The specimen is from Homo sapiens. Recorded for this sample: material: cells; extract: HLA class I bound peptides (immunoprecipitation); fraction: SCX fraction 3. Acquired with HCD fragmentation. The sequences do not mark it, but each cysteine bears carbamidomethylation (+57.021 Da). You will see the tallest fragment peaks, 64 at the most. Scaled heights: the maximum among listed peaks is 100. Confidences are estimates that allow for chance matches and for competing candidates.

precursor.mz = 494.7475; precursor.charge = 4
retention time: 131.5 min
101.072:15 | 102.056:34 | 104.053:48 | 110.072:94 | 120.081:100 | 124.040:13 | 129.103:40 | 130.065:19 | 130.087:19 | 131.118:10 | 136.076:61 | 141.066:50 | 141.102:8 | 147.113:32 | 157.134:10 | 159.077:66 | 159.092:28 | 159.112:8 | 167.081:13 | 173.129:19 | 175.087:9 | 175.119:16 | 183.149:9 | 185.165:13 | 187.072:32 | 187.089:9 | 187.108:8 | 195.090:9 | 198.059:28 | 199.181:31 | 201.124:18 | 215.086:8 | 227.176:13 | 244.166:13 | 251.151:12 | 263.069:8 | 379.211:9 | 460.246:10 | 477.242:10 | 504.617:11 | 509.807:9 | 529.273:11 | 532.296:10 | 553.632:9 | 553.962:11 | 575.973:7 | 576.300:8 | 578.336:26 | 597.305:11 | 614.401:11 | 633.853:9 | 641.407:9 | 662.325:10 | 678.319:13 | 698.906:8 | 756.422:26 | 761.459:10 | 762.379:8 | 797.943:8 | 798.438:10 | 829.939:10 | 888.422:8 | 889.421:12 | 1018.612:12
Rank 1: GEMM[+15.9949]DLQHGSLFLRTPK (prob. 90%); or GEM[+15.9949]MDLQHGSLFLRTPK (prob. 10%)
Same sequence; the site is what is uncertain.
Precursor mass error: -2.4 ppm | Share of listed intensity explained: 58%
What each peak is for the first candidate:
147.113 y1
244.166 y2
614.401 y5
1018.612 y9
509.807 y9++
578.336 y10++
698.906 y12++
756.422 y13++
504.617 y13+++
829.939 y14++
553.632 y14+++
597.305 y15+++
187.072 b2
129.103 y1-H2O
130.087 y1-NH3
633.853 y11-NH3++
797.943 y14-CH4SO++
159.077 a2
173.129 int SL-CO
201.124 int SL
263.069 int M[+15.9949]D
379.211 int LQH
101.072 immonium Q
102.056 immonium E
104.053 immonium M
110.072 immonium H
120.081 immonium F
553.962 y14+++ 13C
798.438 y14-CH4SO++ 13C